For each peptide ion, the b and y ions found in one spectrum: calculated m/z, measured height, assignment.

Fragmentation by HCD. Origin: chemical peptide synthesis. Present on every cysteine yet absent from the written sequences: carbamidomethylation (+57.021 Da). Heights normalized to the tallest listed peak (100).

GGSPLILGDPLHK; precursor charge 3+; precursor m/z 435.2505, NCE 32
115.050;11 <b2>
147.113;10 <y1>
202.082;16 <b3>
247.658;49 <y4^2+>
284.172;50 <y2>
299.135;3 <b4>
305.171;3 <y5^2+>
333.682;3 <y6^2+>
390.224;9 <y7^2+>
397.256;13 <y3>
412.219;11 <b5>
446.766;4 <y8^2+>
494.309;100 <y4>
503.308;2 <y9^2+>
525.303;4 <b6>
551.835;5 <y10^2+>
666.357;50 <y6>
779.441;38 <y7>
892.525;18 <y8>
1005.609;4 <y9>

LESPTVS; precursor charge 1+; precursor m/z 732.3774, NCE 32
205.118;12 <y2>
243.134;28 <b2>
306.166;8 <y3>
330.166;26 <b3>
403.219;100 <y4>
490.251;31 <y5>
528.266;7 <b5>
627.335;17 <b6>

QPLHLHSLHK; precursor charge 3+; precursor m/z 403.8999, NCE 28
147.113;52 <y1>
284.172;31 <y2>
311.177;41 <y5^2+>
363.706;3 <b6^2+>
367.719;37 <y6^2+>
397.256;14 <y3>
436.248;74 <y7^2+>
484.288;81 <y4>
492.791;30 <y8^2+>
532.293;100 <b9^2+>
541.317;14 <y9^2+>
621.347;42 <y5>
726.405;3 <b6>
734.431;16 <y6>

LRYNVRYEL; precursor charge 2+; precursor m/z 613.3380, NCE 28
132.102;2 <y1>
270.192;4 <b2>
401.738;9 <b6^2+>
483.269;3 <b7^2+>
547.299;2 <b4>
547.791;18 <b8^2+>
556.796;100 <y8^2+>
580.309;2 <y4>
646.367;3 <b5>
679.377;2 <y5>
793.420;3 <y6>
956.484;18 <y7>

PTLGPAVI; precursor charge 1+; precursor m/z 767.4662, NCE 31
199.108;37 <b2>
231.170;26 <y2>
312.192;16 <b3>
369.213;45 <b4>
399.260;64 <y4>
456.282;32 <y5>
466.266;8 <b5>
537.303;74 <b6>
569.366;11 <y6>
636.372;100 <b7>